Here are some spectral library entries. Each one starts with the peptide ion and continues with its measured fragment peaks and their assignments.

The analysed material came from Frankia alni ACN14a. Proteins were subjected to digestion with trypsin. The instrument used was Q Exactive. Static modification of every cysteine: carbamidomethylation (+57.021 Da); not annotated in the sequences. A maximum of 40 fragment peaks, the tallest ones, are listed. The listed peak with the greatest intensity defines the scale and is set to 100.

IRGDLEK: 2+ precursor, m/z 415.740
70.066		4
73.048		5
84.045		10 [immonium E-H2O]
84.081		56 [immonium K-NH3]
86.097		25 [immonium L/I]
91.058		4
101.107		4 [immonium K]
102.055		42 [immonium E]
110.071		4
129.102		81 [y1-H2O]
130.050		4
130.086		90 [y1-NH3]
147.113		98 [y1]
156.112		2
166.114		2
175.119		4
215.408		4
221.624		4 [b4++]
240.134		10
243.133		2 [internal LE]
253.166		10 [b2-NH3]
258.145		20 [y2-H2O]
264.169		12
270.193		7 [b2]
276.155		9 [y2]
344.977		15
358.215		2
370.256		7
389.240		15 [y3]
406.735		12 [precursor-H2O++]
407.230		6 [precursor-NH3++]
425.215		6 [b4-NH3]
442.241		100 [b4]
527.332		5 [a5]
531.301		3
555.325		44 [b5]
561.288		4 [y5]
656.375		16 [a6]
684.368		27 [b6]
702.382		2
Confidence: fairly confident, 95%

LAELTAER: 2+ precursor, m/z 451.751
70.066		9
72.082		32
86.097		100 [immonium L/I]
102.055		10 [immonium E]
110.072		5
120.081		6
129.102		65
143.118		14
157.097		24
157.134		63 [a2]
158.093		4 [y1-NH3]
159.077		9
171.113		7
171.149		7
173.093		5 [internal TA]
175.119		38 [y1]
185.129		44 [b2]
187.071		8
187.108		14
197.129		4
199.144		5
201.087		8 [internal AE]
272.124		20
304.161		4 [y2]
314.171		12 [b3]
345.225		5
375.198		10 [y3]
476.247		28 [y4]
487.302		5
531.290		32
547.283		7
586.374		5
589.331		25 [y5]
611.349		4
618.319		10
630.356		11
700.363		4 [y6-H2O]
718.373		32 [y6]
745.383		15
789.409		11 [y7]
Confidence: confident, 99%

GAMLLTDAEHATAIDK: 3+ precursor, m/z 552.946
120.081		35
129.066		23 [b2]
129.102		51 [y1-H2O]
130.086		33 [y1-NH3]
147.113		51 [y1]
157.134		33
159.092		64
175.119		52
185.165		29
187.145		24
199.181		39 [internal LL-CO]
215.085		47
217.137		81 [internal ML-CO]
227.176		23 [internal LL]
245.133		34 [internal ML]
260.107		83 [b3]
262.140		68 [y2]
302.099		30
416.226		28
446.269		22
478.246		32 [y9++]
529.310		37
535.759		28 [y10++]
547.310		24 [y5]
575.316		37
586.283		100 [y11++]
618.348		42 [y6]
628.380		44
642.825		85 [y12++]
674.387		28
699.366		25 [y13++]
711.414		25
738.361		34
755.405		44 [y7]
775.414		30
776.398		54
877.440		25
955.484		24 [y9]
1070.514		32 [y10]
1171.561		30 [y11]
Confidence: confident, 99%

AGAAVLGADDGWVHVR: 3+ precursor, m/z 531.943
110.072		34 [immonium H]
120.081		40
129.066		49 [b2]
129.103		32
131.082		18
136.076		52
143.118		27 [internal AV-CO]
155.081		41
159.092		20 [immonium W]
171.113		43 [internal AV]
175.119		95 [y1]
185.165		70 [internal VL-CO]
200.103		100 [b3]
201.124		19
213.160		23 [internal VL]
242.151		20 [internal AAV]
243.146		34 [a4]
271.140		61 [b4]
274.187		26 [y2]
283.176		19
342.214		27 [a5]
357.177		19 [internal LGAD]
370.209		21 [b5]
411.246		66 [y3]
492.237		20 [y8++]
505.259		18
508.251		21
510.316		57 [y4]
514.304		26
556.269		49 [y10++]
612.810		32 [y11++]
620.282		26
733.367		38
753.417		52 [y6]
774.420		19
819.451		21
868.440		26 [y7]
903.449		18
983.472		31 [y8]
1111.530		49 [y10]
Confidence: confident, 99%